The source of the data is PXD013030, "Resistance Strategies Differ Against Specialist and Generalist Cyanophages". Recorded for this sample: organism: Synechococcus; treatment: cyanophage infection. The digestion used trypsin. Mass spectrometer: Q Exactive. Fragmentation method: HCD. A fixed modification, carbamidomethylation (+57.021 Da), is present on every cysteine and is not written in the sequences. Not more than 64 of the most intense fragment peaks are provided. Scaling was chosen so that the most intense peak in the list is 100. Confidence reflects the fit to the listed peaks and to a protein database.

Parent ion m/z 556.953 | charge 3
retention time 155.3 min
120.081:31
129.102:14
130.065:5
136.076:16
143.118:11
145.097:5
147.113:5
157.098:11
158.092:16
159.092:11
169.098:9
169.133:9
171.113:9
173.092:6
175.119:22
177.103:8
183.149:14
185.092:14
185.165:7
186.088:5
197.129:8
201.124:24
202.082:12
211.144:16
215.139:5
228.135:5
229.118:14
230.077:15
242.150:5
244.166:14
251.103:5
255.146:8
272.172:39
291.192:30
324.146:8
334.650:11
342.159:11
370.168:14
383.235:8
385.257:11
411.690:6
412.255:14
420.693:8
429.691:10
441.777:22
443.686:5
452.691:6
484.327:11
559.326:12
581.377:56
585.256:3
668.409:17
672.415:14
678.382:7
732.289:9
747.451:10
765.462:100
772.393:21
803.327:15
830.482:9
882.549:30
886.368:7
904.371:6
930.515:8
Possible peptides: {"GFHWGM(ox)ATPSPVLPR": "secure"}
Modifications: oxidation on M6
Formula: C77H113N21O19S
Theoretical neutral mass: 1667.8242 Da
Share of listed intensity explained: 59%
Backbone bonds with an ion: 11 of 14
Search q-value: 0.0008
Neutral mass: 1667.837 Da
Marked peaks:
120.081:31 "Imm-F"
129.102:14 "none"
130.065:5 "none"
136.076:16 "none"
143.118:11 "none"
145.097:5 "internal-AT-CO"
147.113:5 "none"
157.098:11 "internal-PS-CO"
158.092:16 "y1-NH3"
159.092:11 "Imm-W"
169.098:9 "none"
169.133:9 "internal-PV-CO"
171.113:9 "none"
173.092:6 "internal-AT"
175.119:22 "y1"
177.103:8 "a2"
183.149:14 "internal-LP-CO"
185.092:14 "internal-PS"
185.165:7 "none"
186.088:5 "none"
197.129:8 "internal-PV"
201.124:24 "none"
202.082:12 "none"
211.144:16 "internal-LP"
215.139:5 "none"
228.135:5 "none"
229.118:14 "none"
230.077:15 "none"
242.150:5 "none"
244.166:14 "none"
251.103:5 "none"
255.146:8 "y2-NH3"
272.172:39 "y2"
291.192:30 "y5 2+"
324.146:8 "b3-H2O"
334.650:11 "none"
342.159:11 "b3"
370.168:14 "none"
383.235:8 "y7 2+"
385.257:11 "y3"
411.690:6 "none"
412.255:14 "none"
420.693:8 "none"
429.691:10 "none"
441.777:22 "none"
443.686:5 "b8-H2O 2+"
452.691:6 "b8 2+"
484.327:11 "y4"
559.326:12 "none"
581.377:56 "y5"
585.256:3 "b5"
668.409:17 "y6"
672.415:14 "none"
678.382:7 "none"
732.289:9 "b6"
747.451:10 "y7-H2O"
765.462:100 "y7"
772.393:21 "none"
803.327:15 "b7"
830.482:9 "none"
882.549:30 "none"
886.368:7 "b8-H2O"
904.371:6 "b8"
930.515:8 "none"